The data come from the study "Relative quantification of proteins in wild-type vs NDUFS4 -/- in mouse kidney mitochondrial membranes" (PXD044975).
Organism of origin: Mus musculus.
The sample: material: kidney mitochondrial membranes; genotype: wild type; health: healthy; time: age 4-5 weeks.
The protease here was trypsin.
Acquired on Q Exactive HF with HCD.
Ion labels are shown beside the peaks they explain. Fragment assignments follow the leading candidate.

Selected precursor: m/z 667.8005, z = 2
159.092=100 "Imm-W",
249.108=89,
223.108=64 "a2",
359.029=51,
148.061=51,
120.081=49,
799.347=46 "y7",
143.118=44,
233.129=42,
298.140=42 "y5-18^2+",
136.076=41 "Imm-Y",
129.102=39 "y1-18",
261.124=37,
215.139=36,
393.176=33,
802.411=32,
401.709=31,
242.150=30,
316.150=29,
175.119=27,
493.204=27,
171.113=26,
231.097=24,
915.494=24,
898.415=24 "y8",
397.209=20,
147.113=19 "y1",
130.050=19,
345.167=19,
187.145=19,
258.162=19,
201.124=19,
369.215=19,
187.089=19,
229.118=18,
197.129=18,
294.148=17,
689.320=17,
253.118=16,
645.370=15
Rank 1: SYWVGEDSTYK [0.70]; anything else [0.30]
Observed mass: 1333.586 Da